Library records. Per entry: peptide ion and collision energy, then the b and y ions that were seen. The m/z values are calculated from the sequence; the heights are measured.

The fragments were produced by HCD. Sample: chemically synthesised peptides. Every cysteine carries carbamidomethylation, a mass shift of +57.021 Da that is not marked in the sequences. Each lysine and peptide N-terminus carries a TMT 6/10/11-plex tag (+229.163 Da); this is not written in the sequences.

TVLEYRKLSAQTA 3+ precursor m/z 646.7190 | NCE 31
191.103 [6] y2
633.872 [100] y9²⁺
672.413 [38] b4

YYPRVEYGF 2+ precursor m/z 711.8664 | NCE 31
166.086 [25] y1
223.108 [33] y2
386.171 [16] y3
393.234 [60] b1
405.229 [43] b4²⁺
454.763 [5] b5²⁺
515.214 [2] y4
519.284 [100] b6²⁺
556.297 [89] b2
600.816 [25] b7²⁺
629.327 [39] b8²⁺
653.350 [3] b3
770.383 [4] y6
809.451 [3] b4
867.436 [58] y7
1030.499 [58] y8
1037.562 [7] b6
1200.625 [2] b7
1257.646 [3] b8

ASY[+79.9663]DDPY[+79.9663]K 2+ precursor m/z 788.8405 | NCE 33
301.207 [14] b1
376.276 [12] y1
388.239 [4] b2
619.305 [1] y2
631.269 [2] b3
716.358 [100] y3
746.296 [23] b4
831.385 [14] y4
861.323 [78] b5
946.412 [2] y5
1201.405 [1] b7
1276.474 [3] y7

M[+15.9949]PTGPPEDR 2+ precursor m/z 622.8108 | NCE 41
175.119 [100] y1
290.146 [49] y2
307.151 [2] y5²⁺
377.206 [23] b1
419.188 [1] y3
434.712 [2] y8²⁺
516.241 [5] y4
575.306 [2] b3
613.294 [16] y5
632.328 [16] b4
670.315 [33] y6
771.363 [10] y7
868.416 [81] y8

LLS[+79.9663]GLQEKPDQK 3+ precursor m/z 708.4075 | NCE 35
343.254 [81] b1
376.276 [67] y1
456.338 [35] b2
504.334 [100] y2
537.340 [48] y5²⁺
601.861 [11] y6²⁺
619.361 [7] y3
665.890 [19] y7²⁺
704.404 [11] b8²⁺
716.414 [90] y4
722.432 [8] y8²⁺
750.943 [40] y9²⁺
810.444 [7] b10²⁺
1050.543 [3] b7
1073.672 [4] y5

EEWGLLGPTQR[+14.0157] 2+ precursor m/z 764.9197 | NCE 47
189.135 [71] y1
317.193 [7] y2
359.213 [100] b1
418.241 [2] y3
488.255 [63] b2
515.294 [4] y4
572.315 [11] y5
674.335 [20] b3
685.399 [3] y6
731.356 [78] b4
844.440 [25] b5
855.505 [4] y8
957.524 [4] b6
1014.546 [4] b7
1041.584 [3] y9

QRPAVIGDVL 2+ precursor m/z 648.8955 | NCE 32
132.102 [1] y1
231.170 [3] y2
358.229 [1] b1
391.248 [3] b5²⁺
447.790 [4] b6²⁺
476.301 [3] b7²⁺
514.330 [3] b2
533.814 [100] b8²⁺
583.348 [20] b9²⁺
781.488 [2] b5
894.572 [2] b6
951.594 [1] b7
1066.621 [4] b8

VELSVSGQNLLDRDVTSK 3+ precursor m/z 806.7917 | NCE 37
329.239 [46] b1
376.276 [39] y1
458.281 [59] b2
463.308 [25] y2
467.780 [100] y6²⁺
525.293 [4] y7²⁺
564.355 [31] y3
571.365 [27] b3
581.835 [4] y8²⁺
638.377 [7] y9²⁺
658.397 [33] b4
663.424 [30] y4
695.399 [5] y10²⁺
757.466 [25] b5
759.428 [3] y11²⁺
778.451 [21] y5
787.939 [8] y12²⁺
820.962 [6] b13²⁺
831.455 [19] y13²⁺
844.498 [14] b6
878.476 [16] b14²⁺
880.989 [7] y14²⁺
901.519 [7] b7
924.505 [20] y15²⁺
934.552 [9] y6
981.047 [14] y16²⁺
1022.050 [2] b17²⁺
1029.578 [7] b8
1045.568 [23] y17²⁺
1049.579 [2] y7
1143.621 [8] b9
1162.663 [2] y8
1256.705 [4] b10
1484.816 [7] b12

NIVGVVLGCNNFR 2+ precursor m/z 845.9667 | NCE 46
175.119 [25] y1
322.187 [7] y2
344.213 [100] b1
436.230 [4] y3
457.297 [32] b2
550.273 [4] y4
556.366 [16] b3
613.387 [41] b4
710.304 [1] y5
712.456 [23] b5
767.325 [4] y6
811.524 [9] b6
880.409 [2] y7
924.608 [1] b7
979.478 [2] y8
1135.568 [3] y10
1234.636 [2] y11
1347.720 [1] y12

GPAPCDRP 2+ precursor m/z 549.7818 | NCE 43
116.071 [25] y1
272.172 [79] y2
287.192 [31] b1
322.645 [2] y5²⁺
384.244 [7] b2
387.199 [5] y3
455.282 [100] b3
492.250 [15] b7²⁺
547.229 [4] y4
644.282 [16] y5
712.365 [8] b5
715.319 [9] y6
812.372 [17] y7
827.392 [27] b6

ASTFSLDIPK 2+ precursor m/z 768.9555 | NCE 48
301.207 [47] b1
376.276 [41] y1
388.239 [39] b2
473.328 [100] y2
489.287 [40] b3
586.413 [7] y3
636.355 [24] b4
701.440 [2] y4
723.387 [24] b5
836.472 [6] b6
951.498 [40] b7

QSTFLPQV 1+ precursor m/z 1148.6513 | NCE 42
246.145 [4] y2
343.198 [10] y3
358.229 [68] b1
445.261 [68] b2
546.308 [100] b3
693.377 [32] b4
806.461 [3] b5